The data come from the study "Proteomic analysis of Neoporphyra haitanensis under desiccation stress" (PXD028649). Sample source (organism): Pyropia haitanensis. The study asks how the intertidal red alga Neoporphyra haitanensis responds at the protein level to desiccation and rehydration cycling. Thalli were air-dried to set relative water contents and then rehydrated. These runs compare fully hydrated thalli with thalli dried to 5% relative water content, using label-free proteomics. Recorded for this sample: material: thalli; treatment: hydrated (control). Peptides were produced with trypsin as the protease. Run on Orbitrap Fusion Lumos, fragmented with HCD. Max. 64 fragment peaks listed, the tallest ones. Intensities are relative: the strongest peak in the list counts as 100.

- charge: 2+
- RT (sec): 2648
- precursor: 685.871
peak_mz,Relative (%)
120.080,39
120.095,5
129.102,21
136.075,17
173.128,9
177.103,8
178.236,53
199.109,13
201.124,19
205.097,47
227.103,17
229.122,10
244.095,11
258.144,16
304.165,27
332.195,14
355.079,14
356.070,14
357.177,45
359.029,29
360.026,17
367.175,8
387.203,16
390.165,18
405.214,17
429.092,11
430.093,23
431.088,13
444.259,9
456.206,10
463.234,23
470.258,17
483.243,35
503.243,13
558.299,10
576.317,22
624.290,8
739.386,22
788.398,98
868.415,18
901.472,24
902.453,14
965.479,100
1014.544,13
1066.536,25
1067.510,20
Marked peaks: 788.398 y7 | 901.472 y8 +L | 1014.544 y9 +L | 229.122 b2 +LD | 357.177 b3 +Q | 470.258 b4 +L | 129.102 y1-18 | 387.203 y3-17 | 201.124 a2 | 456.206 internal PGTEA
Proposed sequence: LDQLLPGTEAWK 90%
Modified residues: none
Theoretical neutral mass: 1369.7242 Da
Share of listed intensity explained: 26%
Backbone bonds with an ion: 4 of 11
Observed mass: 1369.727 Da
Likely interfering peptide: FGVTPEYLMNAK/2 at m/z 685.35, with 205.097 b2 | 304.165 b3 | 332.195 y3 | 405.214 b4 | 463.234 y4 | 576.317 y5 | 868.415 y7 | 965.479 y8